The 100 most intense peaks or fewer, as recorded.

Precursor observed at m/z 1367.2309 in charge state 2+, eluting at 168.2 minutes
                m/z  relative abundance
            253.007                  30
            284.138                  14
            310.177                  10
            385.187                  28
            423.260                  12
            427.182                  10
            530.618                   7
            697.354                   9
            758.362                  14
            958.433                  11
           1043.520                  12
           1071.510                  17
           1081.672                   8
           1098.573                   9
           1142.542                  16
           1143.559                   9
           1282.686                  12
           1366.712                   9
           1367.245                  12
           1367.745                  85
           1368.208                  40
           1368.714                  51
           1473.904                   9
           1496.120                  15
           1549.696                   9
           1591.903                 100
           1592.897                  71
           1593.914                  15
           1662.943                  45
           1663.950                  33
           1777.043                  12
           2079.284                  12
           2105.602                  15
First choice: TPWPEAEFIAPLVSGDQVFLILYK 90%
PTMs: none
Elemental formula: C133H197N27O35
Theoretical neutral mass: 2732.4465 Da
Explained intensity: 51%
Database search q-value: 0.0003
Observed mass: 2732.447 Da
Annotated peaks: internal PW = 284.138, y2 = 310.177, b3 = 385.187, y3 = 423.260, internal PEAE = 427.182, b8 = 958.433, a9 = 1043.520, b9 = 1071.510, b10 = 1142.542, y11 = 1282.686, y14 = 1591.903, y14 M+1 = 1592.897, y15 = 1662.943, y15 M+1 = 1663.950

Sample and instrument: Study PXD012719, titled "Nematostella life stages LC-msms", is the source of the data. This one is from Nematostella vectensis. The protease here was trypsin. Instrument and fragmentation method: Q Exactive, HCD.